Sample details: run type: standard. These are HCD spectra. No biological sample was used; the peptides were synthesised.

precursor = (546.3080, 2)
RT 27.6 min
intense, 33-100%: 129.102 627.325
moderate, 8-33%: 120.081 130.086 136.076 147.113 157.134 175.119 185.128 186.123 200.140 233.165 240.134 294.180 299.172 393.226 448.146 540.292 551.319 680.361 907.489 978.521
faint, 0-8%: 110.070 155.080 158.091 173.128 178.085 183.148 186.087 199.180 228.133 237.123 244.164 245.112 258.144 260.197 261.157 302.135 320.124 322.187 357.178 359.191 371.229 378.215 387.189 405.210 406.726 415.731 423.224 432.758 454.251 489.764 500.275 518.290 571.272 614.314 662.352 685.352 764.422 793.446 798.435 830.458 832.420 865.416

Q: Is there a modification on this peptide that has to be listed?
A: No.

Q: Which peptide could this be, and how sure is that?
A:
* LANIEKEFK, 0.99

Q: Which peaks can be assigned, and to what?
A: y1 (147.113), y2 (294.180), y3 (423.224), y4 (551.319), y5 (680.361), y6 (793.446), y7 (907.489), y7^2 (454.251), y8 (978.521), y8^2 (489.764), b2 (185.128), b3 (299.172), b7 (798.435), y1-18 (129.102), y1-17 (130.086), y3-18 (405.210), y5-18 (662.352), a2 (157.134), internal NIE (357.178), internal IEK (371.229), internal EKE (387.189), internal IEKE (500.275), immonium F (120.081)

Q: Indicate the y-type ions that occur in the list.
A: y1, y2, y3, y4, y5, y6, y7 and y8.